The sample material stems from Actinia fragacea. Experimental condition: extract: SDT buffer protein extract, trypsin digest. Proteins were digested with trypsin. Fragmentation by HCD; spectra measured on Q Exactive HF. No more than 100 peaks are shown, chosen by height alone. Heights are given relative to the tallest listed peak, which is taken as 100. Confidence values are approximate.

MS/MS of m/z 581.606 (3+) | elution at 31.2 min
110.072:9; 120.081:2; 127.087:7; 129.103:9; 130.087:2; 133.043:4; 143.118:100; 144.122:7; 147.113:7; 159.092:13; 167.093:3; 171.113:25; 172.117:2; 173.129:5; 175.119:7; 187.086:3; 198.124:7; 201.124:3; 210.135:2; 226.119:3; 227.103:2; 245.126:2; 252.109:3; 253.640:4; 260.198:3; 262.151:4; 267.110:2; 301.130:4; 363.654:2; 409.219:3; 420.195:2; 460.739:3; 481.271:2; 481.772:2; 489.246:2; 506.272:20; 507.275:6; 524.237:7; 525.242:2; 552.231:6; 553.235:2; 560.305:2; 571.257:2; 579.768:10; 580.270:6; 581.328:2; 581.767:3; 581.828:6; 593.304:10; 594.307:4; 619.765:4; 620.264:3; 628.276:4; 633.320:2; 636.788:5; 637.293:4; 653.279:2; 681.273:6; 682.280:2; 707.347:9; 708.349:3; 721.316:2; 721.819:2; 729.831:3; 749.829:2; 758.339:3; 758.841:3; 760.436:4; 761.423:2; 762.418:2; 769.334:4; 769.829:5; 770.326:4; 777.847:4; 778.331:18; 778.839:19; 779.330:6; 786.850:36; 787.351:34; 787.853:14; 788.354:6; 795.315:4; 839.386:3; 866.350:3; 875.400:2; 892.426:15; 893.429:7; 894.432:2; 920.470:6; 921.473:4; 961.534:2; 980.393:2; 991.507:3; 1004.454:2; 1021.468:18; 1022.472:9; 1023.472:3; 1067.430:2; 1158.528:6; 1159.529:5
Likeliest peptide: AVGGWNHENANSPFSR
Probability: 99%
Modifications: none | Formula: C75H107N25O24 | Calculated monoisotopic mass: 1741.7921 Da | Share of listed intensity explained: 73% | Backbone bonds with an ion: 13 of 15 | Observed mass: 1741.796 Da | Order taken from the database: A1-V2, N9-A10
Annotation:
143.118	a2
786.850	y14++
787.351	y14++ iso1
171.113	b2
506.272	y4
778.839	y14-NH3++ iso1
1021.468	y9
778.331	y14-NH3++
892.426	y8
787.853	y14++ iso2
159.092	immonium W
593.304	y5
579.768	y10++
707.347	y6
1022.472	y9 iso1
110.072	immonium H
175.119	y1
893.429	y8 iso1
144.122	a2 iso1
580.270	y10++ iso1
1158.528	y10
788.354	y14++ iso3
507.275	y4 iso1
1159.529	y10 iso1
636.788	y11++
594.307	y5 iso1
637.293	y11++ iso1
628.276	y11-NH3++
301.130	internal-WN
262.151	y2
253.640	y4++
777.847	y14-H2O++
252.109	internal-NH
758.339	y13++
729.831	y12++
708.349	y6 iso1
758.841	y13++ iso1
409.219	y3
1023.472	y9 iso2
875.400	y8-NH3
172.117	b2 iso1
721.819	y12-NH3++ iso1
120.081	immonium F
267.110	internal-HE
489.246	y4-NH3
571.257	y10-NH3++
749.829	y13-NH3++
721.316	y12-NH3++
894.432	y8 iso2
245.126	y2-NH3